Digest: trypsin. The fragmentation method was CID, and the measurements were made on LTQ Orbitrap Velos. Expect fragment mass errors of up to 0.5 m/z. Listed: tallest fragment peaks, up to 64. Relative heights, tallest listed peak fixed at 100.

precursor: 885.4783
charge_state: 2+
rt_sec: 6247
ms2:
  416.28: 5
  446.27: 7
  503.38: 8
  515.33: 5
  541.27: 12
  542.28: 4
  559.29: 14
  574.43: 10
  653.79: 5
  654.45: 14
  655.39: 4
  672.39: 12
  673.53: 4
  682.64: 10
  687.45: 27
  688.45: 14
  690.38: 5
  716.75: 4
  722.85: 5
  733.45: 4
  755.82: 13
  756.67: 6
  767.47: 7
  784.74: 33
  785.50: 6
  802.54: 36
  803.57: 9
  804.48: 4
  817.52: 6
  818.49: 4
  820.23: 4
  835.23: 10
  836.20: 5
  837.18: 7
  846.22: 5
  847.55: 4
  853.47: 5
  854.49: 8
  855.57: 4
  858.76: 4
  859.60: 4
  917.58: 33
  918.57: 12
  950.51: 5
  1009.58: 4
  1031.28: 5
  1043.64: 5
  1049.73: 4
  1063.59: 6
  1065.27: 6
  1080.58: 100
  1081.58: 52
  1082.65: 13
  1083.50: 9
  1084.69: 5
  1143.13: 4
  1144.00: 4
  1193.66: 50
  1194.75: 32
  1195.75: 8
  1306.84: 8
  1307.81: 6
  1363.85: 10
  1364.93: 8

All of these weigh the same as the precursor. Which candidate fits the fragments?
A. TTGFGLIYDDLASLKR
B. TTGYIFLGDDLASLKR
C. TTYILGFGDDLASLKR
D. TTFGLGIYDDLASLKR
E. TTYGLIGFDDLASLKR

Final answer: A, TTGFGLIYDDLASLKR.

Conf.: very high, 99%
Assignments: {"416.28": "y3", "446.27": "b5-H2O", "503.38": "y4", "541.27": "y9^2", "559.29": "b6-H2O", "574.43": "y5", "672.39": "b7-H2O", "673.53": "b7-H2O+i", "682.64": "y12^2", "687.45": "y6", "688.45": "y6+i", "690.38": "b7", "755.82": "y13^2", "784.74": "y14^2", "802.54": "y7", "803.57": "y7+i", "835.23": "y15^2", "853.47": "b8", "917.58": "y8", "918.57": "y8+i", "950.51": "b9-H2O", "1063.59": "y9-NH3", "1080.58": "y9", "1081.58": "y9+i", "1193.66": "y10", "1194.75": "y10+i", "1306.84": "y11", "1307.81": "y11+i", "1363.85": "y12", "1364.93": "y12+i"}